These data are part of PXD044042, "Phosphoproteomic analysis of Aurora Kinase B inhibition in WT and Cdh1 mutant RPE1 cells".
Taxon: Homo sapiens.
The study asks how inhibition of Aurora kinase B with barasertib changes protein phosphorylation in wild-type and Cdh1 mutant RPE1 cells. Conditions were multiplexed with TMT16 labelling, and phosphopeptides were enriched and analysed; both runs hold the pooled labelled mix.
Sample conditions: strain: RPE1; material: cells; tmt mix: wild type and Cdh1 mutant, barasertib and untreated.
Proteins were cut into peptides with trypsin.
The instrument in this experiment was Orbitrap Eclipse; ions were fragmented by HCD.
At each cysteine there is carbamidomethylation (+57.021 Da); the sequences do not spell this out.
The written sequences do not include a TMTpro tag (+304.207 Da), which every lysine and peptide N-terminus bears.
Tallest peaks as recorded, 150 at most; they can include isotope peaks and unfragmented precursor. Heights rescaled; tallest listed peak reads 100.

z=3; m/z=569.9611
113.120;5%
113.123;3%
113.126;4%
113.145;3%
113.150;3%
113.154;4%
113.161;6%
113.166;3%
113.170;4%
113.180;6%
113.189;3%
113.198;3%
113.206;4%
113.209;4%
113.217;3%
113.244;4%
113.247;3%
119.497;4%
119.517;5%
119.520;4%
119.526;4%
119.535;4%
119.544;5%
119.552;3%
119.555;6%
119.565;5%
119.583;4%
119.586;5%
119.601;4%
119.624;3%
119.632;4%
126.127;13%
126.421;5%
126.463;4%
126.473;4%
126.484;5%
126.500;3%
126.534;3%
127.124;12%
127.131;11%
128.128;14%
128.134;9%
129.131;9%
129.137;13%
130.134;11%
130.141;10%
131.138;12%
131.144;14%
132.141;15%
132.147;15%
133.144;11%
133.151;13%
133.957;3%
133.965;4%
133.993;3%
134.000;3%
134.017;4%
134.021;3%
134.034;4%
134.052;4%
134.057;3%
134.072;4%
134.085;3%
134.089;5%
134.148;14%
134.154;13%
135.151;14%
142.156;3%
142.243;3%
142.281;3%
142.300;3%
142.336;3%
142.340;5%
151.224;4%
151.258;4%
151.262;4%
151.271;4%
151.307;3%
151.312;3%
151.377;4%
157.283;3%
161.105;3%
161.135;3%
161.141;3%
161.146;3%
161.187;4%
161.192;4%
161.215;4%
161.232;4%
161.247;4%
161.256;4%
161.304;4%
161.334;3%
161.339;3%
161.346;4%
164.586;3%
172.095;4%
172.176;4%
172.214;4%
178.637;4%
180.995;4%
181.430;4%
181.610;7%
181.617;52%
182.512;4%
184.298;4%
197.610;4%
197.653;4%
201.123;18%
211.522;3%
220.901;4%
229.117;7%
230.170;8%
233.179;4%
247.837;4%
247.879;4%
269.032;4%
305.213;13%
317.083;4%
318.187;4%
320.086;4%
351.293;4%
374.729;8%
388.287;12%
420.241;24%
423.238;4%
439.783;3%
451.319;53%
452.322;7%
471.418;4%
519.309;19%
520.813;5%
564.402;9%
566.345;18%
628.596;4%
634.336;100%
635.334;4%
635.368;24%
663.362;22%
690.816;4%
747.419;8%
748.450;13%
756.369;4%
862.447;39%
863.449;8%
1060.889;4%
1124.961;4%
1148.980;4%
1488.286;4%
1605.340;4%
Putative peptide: DVDLDLS[+79.9663]DK
Match confidence: 99%
Molecular formula: C58[13C]14H121N12[15N]4O28P | Calculated mass: 1706.8625 Da | Precursor error: -0.6 ppm | Share of listed intensity explained: 51% | Bond coverage: 7 of 8 | Protein's organism: Homo sapiens
Peak assignments: 451.319 y1, 566.345 y2, 420.241 b1, 519.309 b2, 634.336 b3, 747.419 b4, 862.447 b5, 635.368 y3-H3PO4, 318.187 y3-H3PO4²⁺, 748.450 y4-H3PO4, 374.729 y4-H3PO4²⁺, 305.213 tag ion, 126.127 reporter ion, 127.124 reporter ion, 127.131 reporter ion, 128.128 reporter ion, 128.134 reporter ion, 129.131 reporter ion, 129.137 reporter ion, 130.134 reporter ion, 130.141 reporter ion, 131.138 reporter ion, 131.144 reporter ion, 132.141 reporter ion, 132.147 reporter ion, 133.144 reporter ion, 133.151 reporter ion, 134.148 reporter ion, 134.154 reporter ion, 135.151 reporter ion, 452.322 y1 M+1, 635.334 b3 M+1, 863.449 b5 M+1